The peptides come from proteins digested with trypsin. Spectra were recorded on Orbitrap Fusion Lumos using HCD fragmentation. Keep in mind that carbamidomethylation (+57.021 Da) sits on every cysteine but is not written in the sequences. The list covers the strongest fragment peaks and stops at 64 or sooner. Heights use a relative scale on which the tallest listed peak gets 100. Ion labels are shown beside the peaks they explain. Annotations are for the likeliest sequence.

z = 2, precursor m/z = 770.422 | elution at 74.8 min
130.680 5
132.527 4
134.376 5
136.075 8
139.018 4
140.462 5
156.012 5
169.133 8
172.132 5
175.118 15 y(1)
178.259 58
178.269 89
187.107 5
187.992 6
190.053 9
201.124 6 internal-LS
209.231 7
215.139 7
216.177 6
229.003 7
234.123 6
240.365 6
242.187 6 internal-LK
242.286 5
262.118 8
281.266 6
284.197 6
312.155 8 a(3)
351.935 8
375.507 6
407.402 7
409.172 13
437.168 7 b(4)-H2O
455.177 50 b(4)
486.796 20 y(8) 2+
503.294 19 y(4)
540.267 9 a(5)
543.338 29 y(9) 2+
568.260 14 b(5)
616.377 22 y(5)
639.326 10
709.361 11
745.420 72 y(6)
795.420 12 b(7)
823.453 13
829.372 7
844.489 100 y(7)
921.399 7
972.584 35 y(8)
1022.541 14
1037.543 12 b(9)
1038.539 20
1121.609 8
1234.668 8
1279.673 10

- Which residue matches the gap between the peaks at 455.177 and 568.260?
  Gap 113.083: leucine or isoleucine (L/I), residue mass 113.084.

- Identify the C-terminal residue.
  Arginine, R.

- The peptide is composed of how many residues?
  13 amino acid residues.

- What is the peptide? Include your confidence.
  1. [-17.0265]-QLDDLKVELSQLR, 99%

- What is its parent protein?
  Large ribosomal subunit protein uL29 (A0A8I5R212, Papio anubis), residues 46 to 58 (other genes whose proteins hold it: 1).

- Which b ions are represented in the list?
  b4, b5, b7 and b9.

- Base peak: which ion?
  The peak at m/z 844.489 is y(7): the last 7 residues (VELSQLR), charge 1+.

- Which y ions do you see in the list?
  y1, y4, y5, y6, y7, y8 and y9.